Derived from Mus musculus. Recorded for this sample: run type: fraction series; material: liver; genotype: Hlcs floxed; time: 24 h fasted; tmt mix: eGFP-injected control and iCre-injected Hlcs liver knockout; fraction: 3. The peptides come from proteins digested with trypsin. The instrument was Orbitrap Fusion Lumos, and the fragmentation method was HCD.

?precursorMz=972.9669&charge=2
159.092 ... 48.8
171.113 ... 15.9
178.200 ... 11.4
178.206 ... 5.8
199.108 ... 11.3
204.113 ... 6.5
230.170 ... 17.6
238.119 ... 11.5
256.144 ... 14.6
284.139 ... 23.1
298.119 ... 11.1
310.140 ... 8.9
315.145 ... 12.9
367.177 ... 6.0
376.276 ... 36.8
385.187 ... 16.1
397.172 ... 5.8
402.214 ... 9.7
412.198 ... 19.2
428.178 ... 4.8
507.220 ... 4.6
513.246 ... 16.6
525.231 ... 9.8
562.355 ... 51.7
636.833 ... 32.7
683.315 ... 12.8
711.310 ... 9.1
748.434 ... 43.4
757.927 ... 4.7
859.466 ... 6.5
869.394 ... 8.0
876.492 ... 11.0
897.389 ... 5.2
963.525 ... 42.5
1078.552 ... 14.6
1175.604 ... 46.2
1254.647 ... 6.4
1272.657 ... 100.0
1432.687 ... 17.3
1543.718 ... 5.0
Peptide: TPWQC(+57.02)PPDSQWWK(+229.16) (99%)
Elemental formula: C88[13C]4H126N21[15N]O23S
Error: +0.1 ppm
Matched intensity: 88%
Taxon: Mus musculus
Precursor neutral mass: 1943.919 Da
Fragment assignments: 159.092 imm. W | 171.113 a2+ | 199.108 b2+ | 230.170 cleaved tag | 256.144 int. PW-CO | 284.139 int. PW | 310.140 int. PPD | 315.145 int. WQ | 367.177 b3-H2O+ | 376.276 y1+ | 385.187 b3+ | 397.172 int. PPDS | 412.198 int. PWQ | 428.178 int. PDSQ | 513.246 b4+ | 525.231 int. PPDSQ | 562.355 y2+ | 636.833 y8++ | 711.310 int. PPDSQW | 748.434 y3+ | 859.466 y4-NH3+ | 876.492 y4+ | 963.525 y5+ | 1078.552 y6+ | 1175.604 y7+ | 1254.647 y8-H2O+ | 1272.657 y8+ | 1432.687 y9+ | 1543.718 y10-NH3+